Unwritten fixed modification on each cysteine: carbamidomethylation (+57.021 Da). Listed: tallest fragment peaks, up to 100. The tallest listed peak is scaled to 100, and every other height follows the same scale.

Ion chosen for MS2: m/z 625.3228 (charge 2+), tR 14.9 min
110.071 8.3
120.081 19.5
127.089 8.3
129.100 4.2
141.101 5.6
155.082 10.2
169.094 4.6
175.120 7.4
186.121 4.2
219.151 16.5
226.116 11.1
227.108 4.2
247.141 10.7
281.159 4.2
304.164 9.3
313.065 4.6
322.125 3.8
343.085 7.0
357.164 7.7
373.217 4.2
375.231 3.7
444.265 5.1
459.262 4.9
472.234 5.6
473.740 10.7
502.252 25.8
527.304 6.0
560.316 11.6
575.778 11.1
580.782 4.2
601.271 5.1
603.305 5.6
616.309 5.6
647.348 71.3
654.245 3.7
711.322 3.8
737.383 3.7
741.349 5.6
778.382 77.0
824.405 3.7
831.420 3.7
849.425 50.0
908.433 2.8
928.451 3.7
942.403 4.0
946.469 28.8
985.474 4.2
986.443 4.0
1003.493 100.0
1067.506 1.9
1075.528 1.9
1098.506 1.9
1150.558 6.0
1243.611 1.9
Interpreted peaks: {"y1": 175.120, "y4": 459.262, "y5": 560.316, "y6": 647.348, "y7": 778.382, "y8": 849.425, "y9": 946.469, "y9^2": 473.740, "y10": 1003.493, "y10^2": 502.252, "y11": 1150.558, "y11^2": 575.778, "b2": 247.141, "b3": 304.164, "b6": 603.305, "b11": 1075.528, "y8-18": 831.420, "y9-18": 928.451, "y10-18": 985.474, "a2": 219.151, "precursor-18^2": 616.309, "internal-PA-28": 141.101, "internal-GP": 155.082, "internal-PA": 169.094, "internal-GPA": 226.116, "immonium F": 120.081}
Interpretation: VFGPAMSTNVAR
Probability: 99%
Formula: C54H88N16O16S
Mass error: +2.0 ppm
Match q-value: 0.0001

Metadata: Embryos from imbibed half-grains were extracted in 8 M urea, digested with Lys-C and trypsin, and SDB-XC desalted. Phosphopeptides were enriched by HAMMOC titania tips and analysed by LC-MS/MS on a TripleTOF 5600. Conditions of this sample: organism: Hordeum vulgare; strain: Golden Promise; material: embryo; extract: phosphopeptide enrichment (HAMMOC, titania). Protease for the digest: trypsin. The instrument in this experiment was TripleTOF 5600.